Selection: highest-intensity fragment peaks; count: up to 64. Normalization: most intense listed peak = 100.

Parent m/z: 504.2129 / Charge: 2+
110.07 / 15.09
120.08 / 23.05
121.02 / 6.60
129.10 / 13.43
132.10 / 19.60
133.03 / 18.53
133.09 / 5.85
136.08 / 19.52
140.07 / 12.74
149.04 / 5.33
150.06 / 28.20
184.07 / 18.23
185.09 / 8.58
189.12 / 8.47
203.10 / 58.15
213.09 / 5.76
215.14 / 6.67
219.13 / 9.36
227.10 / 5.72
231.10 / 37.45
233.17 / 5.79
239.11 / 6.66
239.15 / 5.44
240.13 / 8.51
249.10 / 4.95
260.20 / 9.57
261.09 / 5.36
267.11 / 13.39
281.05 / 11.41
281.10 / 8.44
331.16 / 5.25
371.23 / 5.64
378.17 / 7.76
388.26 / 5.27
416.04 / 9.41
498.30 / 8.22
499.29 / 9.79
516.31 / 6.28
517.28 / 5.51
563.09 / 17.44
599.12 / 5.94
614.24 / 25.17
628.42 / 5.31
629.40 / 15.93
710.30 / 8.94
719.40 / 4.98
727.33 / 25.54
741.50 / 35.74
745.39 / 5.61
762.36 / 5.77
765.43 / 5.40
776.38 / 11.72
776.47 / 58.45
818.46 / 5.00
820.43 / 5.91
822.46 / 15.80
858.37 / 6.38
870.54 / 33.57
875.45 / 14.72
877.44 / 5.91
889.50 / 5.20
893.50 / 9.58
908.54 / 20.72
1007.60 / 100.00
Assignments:
150.06	y1+
281.10	y2+
614.24	b6+
727.33	b7+
858.37	b8+
710.30	b7-NH3+
Ranked matches:
* NPESGELMM (confidence 0.75)
Observed mass: 1006.411 Da
Likely interfering peptide: TEFLQQKL, charge 2, m/z 503.78; its peaks: y1+ 132.10, b2+ 231.10, y2+ 260.20, b3+ 378.17, y3+ 388.26, y4+ 516.31, y5+ 629.40, y6+ 776.47

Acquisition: The sample under study is from Homo sapiens. The sample: material: primary tumor tissue (large intestine); clinical group: colorectal adenocarcinoma; extract: HLA class I peptides (W6/32 immunoprecipitation). Undigested sample; no protease applied. Run on Orbitrap Ascend.